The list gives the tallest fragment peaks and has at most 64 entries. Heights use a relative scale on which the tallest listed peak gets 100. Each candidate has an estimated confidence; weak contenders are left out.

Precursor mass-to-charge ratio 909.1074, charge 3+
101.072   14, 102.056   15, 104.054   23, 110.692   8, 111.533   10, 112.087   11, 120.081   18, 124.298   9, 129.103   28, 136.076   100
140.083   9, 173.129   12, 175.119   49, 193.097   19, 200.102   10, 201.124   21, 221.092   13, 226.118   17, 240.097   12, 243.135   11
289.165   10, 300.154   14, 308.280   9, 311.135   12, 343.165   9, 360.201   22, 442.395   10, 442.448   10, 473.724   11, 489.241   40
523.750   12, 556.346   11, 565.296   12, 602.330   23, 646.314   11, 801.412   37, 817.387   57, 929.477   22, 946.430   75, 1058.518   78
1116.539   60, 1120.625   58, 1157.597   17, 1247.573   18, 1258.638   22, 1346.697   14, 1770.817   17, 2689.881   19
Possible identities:
- ERATLMDEVAMGYTVEQAQIEANR, high, 99%
Cleavages seen: 14 of 23
What each peak is: 101.072 -> immonium Q | 102.056 -> a1 | 104.054 -> immonium M | 112.087 -> immonium R-NH3 | 136.076 -> immonium Y | 173.129 -> internal-TV-CO | 175.119 -> y1 | 193.097 -> internal-GY-CO | 200.102 -> internal-QA | 201.124 -> internal-TV | 221.092 -> internal-GY | 243.135 -> internal-IE | 289.165 -> y2 | 300.154 -> internal-EVA | 343.165 -> b6-NH3^2 | 360.201 -> y3 | 473.724 -> b8^2 | 489.241 -> y4 | 602.330 -> y5 | 801.412 -> y7 | 817.387 -> b7 | 929.477 -> y8 | 946.430 -> b8 | 1058.518 -> y9 | 1116.539 -> b10 | 1157.597 -> y10 | 1247.573 -> b11 | 1258.638 -> y11

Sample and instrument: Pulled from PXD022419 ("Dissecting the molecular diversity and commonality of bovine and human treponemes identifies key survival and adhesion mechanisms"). Conditions of this sample: material: cell pellet. Digestion was done with trypsin. The peptides were measured on Q Exactive.